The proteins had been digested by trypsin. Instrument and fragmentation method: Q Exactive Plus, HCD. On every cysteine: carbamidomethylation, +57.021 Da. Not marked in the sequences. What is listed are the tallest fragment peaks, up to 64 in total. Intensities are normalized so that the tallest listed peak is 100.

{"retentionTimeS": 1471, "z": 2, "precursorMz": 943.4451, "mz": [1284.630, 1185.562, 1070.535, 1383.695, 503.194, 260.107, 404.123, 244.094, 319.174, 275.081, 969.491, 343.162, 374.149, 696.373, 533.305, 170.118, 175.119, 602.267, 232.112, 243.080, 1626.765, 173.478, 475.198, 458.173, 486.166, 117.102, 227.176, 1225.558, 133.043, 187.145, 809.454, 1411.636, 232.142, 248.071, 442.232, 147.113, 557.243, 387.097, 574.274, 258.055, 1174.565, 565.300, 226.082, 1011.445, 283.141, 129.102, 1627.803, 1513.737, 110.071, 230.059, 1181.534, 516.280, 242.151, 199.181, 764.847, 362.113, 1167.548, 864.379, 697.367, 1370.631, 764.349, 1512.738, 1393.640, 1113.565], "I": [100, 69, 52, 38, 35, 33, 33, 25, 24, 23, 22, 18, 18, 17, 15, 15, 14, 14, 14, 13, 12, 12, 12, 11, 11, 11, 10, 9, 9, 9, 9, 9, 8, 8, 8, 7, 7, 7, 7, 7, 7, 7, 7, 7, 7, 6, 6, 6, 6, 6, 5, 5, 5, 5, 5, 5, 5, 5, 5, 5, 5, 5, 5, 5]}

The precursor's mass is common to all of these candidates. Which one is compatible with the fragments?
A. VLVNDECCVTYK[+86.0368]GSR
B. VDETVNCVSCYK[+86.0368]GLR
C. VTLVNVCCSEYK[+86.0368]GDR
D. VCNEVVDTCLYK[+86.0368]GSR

Choice D (VCNEVVDTCLYK[+86.0368]GSR). Matched b and y ions per candidate: 4 for A, 2 for B, 1 for C and 16 for D.

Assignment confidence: strong, 90%
Labelled peaks:
  133.043 imm. C(cam)
  175.119 y1
  226.082 int NE-H2O
  232.112 a2
  244.094 int NE
  260.107 b2
  275.081 int CN
  319.174 y3
  343.162 int NEV
  374.149 b3
  404.123 int CNE
  442.232 int NEVV
  475.198 a4
  486.166 b4-NH3
  503.194 b4
  516.280 y4-NH3
  533.305 y4
  602.267 b5
  696.373 y5
  809.454 y6
  969.491 y7
  1070.535 y8
  1167.548 y9-H2O
  1185.562 y9
  1284.630 y10
  1383.695 y11
  1512.738 y12
  1513.737 y12+i
  1626.765 y13